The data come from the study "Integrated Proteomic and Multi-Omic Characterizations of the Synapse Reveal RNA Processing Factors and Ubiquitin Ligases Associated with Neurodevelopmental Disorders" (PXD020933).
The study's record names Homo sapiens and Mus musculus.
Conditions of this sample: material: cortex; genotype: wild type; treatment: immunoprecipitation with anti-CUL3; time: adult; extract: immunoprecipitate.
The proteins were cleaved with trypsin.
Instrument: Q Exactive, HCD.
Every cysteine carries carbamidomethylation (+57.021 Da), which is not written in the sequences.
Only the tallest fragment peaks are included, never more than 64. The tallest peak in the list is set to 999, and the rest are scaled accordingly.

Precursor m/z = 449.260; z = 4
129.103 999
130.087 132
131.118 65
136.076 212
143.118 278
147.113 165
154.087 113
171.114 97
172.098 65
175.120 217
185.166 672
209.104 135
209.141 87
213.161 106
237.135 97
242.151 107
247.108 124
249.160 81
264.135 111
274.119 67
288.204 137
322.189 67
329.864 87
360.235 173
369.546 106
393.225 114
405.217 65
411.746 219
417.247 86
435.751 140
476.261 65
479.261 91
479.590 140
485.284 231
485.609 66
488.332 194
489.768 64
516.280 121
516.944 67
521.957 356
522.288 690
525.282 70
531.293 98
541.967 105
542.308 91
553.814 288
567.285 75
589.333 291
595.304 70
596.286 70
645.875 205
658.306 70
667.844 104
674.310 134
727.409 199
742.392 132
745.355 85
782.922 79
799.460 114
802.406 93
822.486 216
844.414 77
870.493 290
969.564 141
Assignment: VIQYLAHVASSHKGRK (0.99)
Molecular formula: C80H132N26O21; Explained intensity: 48%; Bond coverage: 11 of 15; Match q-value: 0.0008; Residues whose order the peaks leave open: V1-I2, S10-H12, G14-R15
Annotated peaks: 129.103 [y1-H2O] | 130.087 [y1-NH3] | 136.076 [imm. Y] | 147.113 [y1] | 185.166 [a2] | 213.161 [b2] | 322.189 [int LAH] | 360.235 [y3] | 369.546 [y10^3] | 393.225 [y11^3] | 405.217 [int IQY] | 435.751 [y8^2] | 485.284 [y9^2] | 488.332 [y4] | 553.814 [y10^2] | 589.333 [y11^2] | 645.875 [y12^2] | 727.409 [y13^2] | 782.922 [y14-NH3^2] | 799.460 [y7] | 870.493 [y8] | 969.564 [y9]